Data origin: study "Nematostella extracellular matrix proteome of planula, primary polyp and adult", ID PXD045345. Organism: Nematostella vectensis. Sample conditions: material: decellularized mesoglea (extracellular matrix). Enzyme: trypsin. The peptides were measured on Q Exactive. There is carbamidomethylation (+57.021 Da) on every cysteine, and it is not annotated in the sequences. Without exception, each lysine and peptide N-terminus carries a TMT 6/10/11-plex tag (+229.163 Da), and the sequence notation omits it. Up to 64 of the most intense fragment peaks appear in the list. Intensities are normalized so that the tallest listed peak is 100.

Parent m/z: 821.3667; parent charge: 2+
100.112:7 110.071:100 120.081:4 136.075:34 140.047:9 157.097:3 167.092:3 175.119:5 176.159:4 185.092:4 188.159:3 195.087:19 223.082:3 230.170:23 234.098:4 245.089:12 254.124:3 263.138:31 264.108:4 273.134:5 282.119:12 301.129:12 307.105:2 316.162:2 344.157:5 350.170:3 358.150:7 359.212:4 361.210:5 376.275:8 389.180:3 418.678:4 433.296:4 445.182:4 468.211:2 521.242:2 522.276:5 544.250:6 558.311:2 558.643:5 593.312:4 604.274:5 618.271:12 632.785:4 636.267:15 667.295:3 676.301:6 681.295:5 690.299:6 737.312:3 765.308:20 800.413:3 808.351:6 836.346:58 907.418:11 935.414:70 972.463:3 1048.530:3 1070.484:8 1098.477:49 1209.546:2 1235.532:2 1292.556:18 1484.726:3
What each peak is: 110.071 is immonium H | 120.081 is immonium F | 136.075 is immonium Y | 157.097 is internal-SP-CO | 167.092 is internal-HG-CO | 185.092 is internal-SP | 195.087 is internal-HG | 230.170 is whole tag | 263.138 is y(2) | 264.108 is internal-HGS-H2O | 273.134 is internal-YH-CO | 282.119 is internal-HGS | 301.129 is internal-YH | 350.170 is y(3) | 358.150 is internal-YHG | 361.210 is b(1) | 389.180 is y(4)-H2O | 445.182 is internal-YHGS | 521.242 is b(2) | 544.250 is y(5) | 618.271 is b(8) 2+ | 636.267 is b(3) | 681.295 is b(10)-H2O 2+ | 690.299 is b(10) 2+ | 737.312 is a(4) | 765.308 is b(4) | 808.351 is a(5) | 836.346 is b(5) | 907.418 is a(6) | 935.414 is b(6) | 1070.484 is a(7) | 1098.477 is b(7) | 1235.532 is b(8) | 1292.556 is b(9)
Putative peptide: MCDEAVYHGSPF (prob. 99%)
PTMs: only the fixed ones | Chemical formula: C69[13C]4H105N16[15N]O22S2 | Precursor mass error: +1.4 ppm | Bond coverage: 10 of 11 | Organism: Nematostella vectensis | Precursor neutral mass: 1640.719 Da | Cleavage: one end was not made by the enzyme | Order not fixed by the main ion series: P11-F12